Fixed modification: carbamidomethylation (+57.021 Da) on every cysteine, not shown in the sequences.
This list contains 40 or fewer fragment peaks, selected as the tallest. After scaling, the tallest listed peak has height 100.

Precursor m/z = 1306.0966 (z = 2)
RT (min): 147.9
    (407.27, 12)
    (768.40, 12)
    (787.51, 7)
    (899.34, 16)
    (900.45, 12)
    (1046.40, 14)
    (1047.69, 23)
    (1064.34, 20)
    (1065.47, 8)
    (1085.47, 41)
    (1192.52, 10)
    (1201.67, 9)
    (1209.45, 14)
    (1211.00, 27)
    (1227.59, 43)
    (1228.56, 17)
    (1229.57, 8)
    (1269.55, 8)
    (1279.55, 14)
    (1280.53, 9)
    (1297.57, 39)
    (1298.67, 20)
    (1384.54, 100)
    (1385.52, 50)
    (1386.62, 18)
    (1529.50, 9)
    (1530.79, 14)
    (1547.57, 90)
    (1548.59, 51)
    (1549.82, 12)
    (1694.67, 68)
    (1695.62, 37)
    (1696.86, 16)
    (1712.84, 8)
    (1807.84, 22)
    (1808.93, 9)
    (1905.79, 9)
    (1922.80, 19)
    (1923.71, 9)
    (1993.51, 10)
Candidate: VGNLFSADLFYSPDGEMFDVMEK, 99%
Calculated monoisotopic mass: 2610.1658 Da
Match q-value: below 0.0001
Protein match: Purine nucleoside phosphorylase DeoD-type (deoD, P0ABP9)
Location: 151-173
Organism: Escherichia coli
Neutral mass: 2610.179 Da
Residues whose order the peaks leave open: V1-A7, P13-D14, G15-E16, F18-V20, M21-K23
Ion assignments:
407.27 y3
768.40 y6
787.51 b8-NH3
899.34 y7
1046.40 b10-H2O
1064.34 b10
1065.47 b10+i
1085.47 y9
1209.45 b11-H2O
1227.59 b11
1228.56 b11+i
1279.55 y11-H2O
1297.57 y11
1298.67 y11+i
1384.54 y12
1385.52 y12+i
1547.57 y13
1548.59 y13+i
1694.67 y14
1695.62 y14+i
1712.84 b16
1807.84 y15
1808.93 y15+i
1905.79 y16-NH3
1922.80 y16
1923.71 y16+i

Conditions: organism=Escherichia coli. Experimental condition: material: cells. The digestion used trypsin. Instrument: LTQ Orbitrap Elite, CID. The fragment scans are low resolution (about ±0.5 m/z).